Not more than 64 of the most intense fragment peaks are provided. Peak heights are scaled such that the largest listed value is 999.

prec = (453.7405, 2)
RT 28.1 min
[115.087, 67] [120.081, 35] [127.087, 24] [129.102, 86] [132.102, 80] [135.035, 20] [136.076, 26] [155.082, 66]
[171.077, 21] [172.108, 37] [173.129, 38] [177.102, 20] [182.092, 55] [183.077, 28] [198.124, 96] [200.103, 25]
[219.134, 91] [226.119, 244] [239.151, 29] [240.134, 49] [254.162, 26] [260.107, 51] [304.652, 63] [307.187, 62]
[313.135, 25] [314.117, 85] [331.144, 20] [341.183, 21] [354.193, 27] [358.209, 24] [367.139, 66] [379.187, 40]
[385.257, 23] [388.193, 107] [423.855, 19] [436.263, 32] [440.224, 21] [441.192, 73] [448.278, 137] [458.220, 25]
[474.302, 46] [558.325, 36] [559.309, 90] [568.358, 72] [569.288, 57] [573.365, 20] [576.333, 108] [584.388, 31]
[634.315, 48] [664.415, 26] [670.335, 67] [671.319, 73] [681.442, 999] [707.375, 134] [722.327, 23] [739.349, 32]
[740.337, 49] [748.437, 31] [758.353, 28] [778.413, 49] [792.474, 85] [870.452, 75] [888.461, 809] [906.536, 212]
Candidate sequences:
* QAMQKTSL - 99%
PTMs: none
Theoretical neutral mass: 905.4641 Da
Bonds covered: 6 of 7
From protein: VPS9 domain-containing protein 1 (VPS9D1, Q9Y2B5)
Residues: 174-181
Protein's organism: Homo sapiens
Residues the ladder does not order: K5-T6
Peak assignments: y1 = 132.102, y2 = 219.134, y4 = 448.278, y5 = 576.333, y6 = 707.375, y6(2+) = 354.193, y7 = 778.413, b2 = 200.103, b3 = 331.144, b7(2+) = 388.193, y5-H2O = 558.325, y5-NH3 = 559.309, b2-H2O = 182.092, b2-NH3 = 183.077, b3-H2O = 313.135, b3-NH3 = 314.117, b4-H2O = 441.192, b5-H2O = 569.288, b6-H2O = 670.335, b6-NH3 = 671.319, b7-NH3 = 758.353, b7-H2O(2+) = 379.187, a2 = 172.108, internal QKT = 358.209

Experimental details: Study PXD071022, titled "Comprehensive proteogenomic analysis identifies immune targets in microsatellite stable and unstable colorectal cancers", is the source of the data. This one is from Homo sapiens. The sample: material: primary tumor tissue (colon); clinical group: colorectal adenocarcinoma; extract: HLA class I peptides (W6/32 immunoprecipitation). Data were acquired on peptides that had not been treated with a protease. MS used: Orbitrap Ascend.